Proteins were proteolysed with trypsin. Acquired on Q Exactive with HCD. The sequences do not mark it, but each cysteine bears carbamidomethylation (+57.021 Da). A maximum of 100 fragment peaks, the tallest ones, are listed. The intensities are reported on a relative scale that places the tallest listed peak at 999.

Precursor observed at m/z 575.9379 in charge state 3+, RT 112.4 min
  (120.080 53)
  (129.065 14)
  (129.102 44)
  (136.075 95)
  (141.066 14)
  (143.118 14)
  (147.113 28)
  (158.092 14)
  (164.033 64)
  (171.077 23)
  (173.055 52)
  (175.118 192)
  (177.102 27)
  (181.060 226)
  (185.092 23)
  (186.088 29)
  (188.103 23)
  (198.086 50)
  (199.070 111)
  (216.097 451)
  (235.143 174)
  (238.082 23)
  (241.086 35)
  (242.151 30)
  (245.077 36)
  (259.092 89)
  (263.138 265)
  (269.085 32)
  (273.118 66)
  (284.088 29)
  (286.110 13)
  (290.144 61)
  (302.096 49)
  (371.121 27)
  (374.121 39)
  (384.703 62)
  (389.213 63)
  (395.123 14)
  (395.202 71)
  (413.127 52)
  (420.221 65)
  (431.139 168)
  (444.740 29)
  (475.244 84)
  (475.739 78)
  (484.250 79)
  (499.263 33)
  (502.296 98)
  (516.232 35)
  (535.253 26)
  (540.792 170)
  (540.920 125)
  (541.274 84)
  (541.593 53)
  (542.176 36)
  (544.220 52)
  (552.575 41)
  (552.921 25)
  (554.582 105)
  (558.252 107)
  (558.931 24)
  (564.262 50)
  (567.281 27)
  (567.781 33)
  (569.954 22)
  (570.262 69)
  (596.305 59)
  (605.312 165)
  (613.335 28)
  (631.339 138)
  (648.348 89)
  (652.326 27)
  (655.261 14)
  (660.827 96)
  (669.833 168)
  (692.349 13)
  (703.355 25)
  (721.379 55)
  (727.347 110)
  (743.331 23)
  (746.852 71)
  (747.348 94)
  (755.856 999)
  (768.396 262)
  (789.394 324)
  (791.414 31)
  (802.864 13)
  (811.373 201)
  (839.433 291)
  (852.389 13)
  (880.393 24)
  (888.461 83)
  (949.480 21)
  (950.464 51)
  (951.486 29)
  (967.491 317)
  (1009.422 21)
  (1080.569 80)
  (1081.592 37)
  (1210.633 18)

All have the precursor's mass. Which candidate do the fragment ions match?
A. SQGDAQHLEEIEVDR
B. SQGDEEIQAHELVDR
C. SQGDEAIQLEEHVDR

SQGDEEIQAHELVDR, listed as B. Matched b and y fragment ions: 9 for A, 19 for B and 9 for C.

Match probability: 99%
Ion assignments:
- 175.118: y1
- 290.144: y2
- 389.213: y3
- 502.296: y4
- 631.339: y5
- 768.396: y6
- 384.703: y6^2
- 839.433: y7
- 420.221: y7^2
- 967.491: y8
- 484.250: y8^2
- 1080.569: y9
- 540.792: y9^2
- 605.312: y10^2
- 669.833: y11^2
- 727.347: y12^2
- 755.856: y13^2
- 216.097: b2
- 273.118: b3
- 158.092: y1-NH3
- 949.480: y8-H2O
- 950.464: y8-NH3
- 475.244: y8-H2O^2
- 475.739: y8-NH3^2
- 596.305: y10-H2O^2
- 660.827: y11-H2O^2
- 746.852: y13-H2O^2
- 747.348: y13-NH3^2
- 811.373: y14-NH3^2
- 198.086: b2-H2O
- 199.070: b2-NH3
- 371.121: b4-NH3
- 188.103: a2
- 570.262: p-NH3^3
- 173.055: GD internal
- 186.088: QG internal
- 242.151: IQ internal
- 245.077: DE internal
- 259.092: EE internal
- 284.088: GDE-H2O internal
- 302.096: GDE internal
- 431.139: GDEE internal